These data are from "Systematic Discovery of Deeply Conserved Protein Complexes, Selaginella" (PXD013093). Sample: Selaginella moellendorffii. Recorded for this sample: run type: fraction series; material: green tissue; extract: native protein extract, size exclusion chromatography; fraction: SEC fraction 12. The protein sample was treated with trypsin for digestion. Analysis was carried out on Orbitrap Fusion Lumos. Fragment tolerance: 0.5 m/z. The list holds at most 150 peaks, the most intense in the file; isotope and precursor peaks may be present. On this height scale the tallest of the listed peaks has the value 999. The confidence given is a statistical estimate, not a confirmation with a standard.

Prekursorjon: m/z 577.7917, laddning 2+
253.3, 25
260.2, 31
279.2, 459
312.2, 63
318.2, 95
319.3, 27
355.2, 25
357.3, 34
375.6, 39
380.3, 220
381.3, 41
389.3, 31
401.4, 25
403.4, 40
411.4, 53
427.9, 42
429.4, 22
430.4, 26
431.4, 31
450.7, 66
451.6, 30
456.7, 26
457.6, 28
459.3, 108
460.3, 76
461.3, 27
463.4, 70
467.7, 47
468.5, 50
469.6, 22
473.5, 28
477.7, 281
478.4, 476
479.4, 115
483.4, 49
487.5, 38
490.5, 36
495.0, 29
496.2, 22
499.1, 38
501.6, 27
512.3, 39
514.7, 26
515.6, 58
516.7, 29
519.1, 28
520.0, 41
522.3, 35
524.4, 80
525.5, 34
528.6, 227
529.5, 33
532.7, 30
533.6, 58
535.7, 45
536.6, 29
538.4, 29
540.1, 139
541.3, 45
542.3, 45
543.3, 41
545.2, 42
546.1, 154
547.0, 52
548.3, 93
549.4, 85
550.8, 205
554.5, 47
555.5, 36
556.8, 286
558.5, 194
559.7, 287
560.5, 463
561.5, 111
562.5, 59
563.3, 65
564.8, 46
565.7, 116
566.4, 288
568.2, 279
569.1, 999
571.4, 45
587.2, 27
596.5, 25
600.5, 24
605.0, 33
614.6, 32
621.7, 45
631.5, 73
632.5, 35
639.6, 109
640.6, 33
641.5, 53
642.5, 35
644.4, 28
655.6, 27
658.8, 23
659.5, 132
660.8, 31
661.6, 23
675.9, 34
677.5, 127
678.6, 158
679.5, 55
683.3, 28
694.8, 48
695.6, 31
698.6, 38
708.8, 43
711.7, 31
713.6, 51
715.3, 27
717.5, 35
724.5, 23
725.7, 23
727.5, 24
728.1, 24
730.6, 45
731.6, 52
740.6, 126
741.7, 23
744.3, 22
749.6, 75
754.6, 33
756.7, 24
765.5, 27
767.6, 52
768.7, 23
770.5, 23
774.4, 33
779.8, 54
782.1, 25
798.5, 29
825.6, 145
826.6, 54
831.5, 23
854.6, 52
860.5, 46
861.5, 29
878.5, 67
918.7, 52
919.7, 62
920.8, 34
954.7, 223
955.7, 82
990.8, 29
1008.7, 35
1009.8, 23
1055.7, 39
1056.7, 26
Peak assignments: 478.4 y4; 678.6 y6 +VT; 825.6 y7 +M[+15.9949]; 954.7 y8 +E; 1055.7 y9 +T; 528.6 y9(2+); 677.5 b6; 1008.7 b9 +PSF; 459.3 b4-H2O; 558.5 b5-H2O; 659.5 b6-H2O; 569.1 prec-H2O(2+); 479.4 y4 iso1; 679.5 y6 iso1; 826.6 y7 iso1; 955.7 y8 iso1; 1009.8 b9 iso1; 1056.7 y9 iso1
Leading candidate: VTEM[+15.9949]VTPSFK 0.99
Modified residues: oxidation on M4
Chemical formula: C51H83N11O17S
Theoretical neutral mass: 1153.5689 Da
Share of listed intensity explained: 28%
Bond coverage: 6 of 9
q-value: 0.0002
Taxon: Selaginella moellendorffii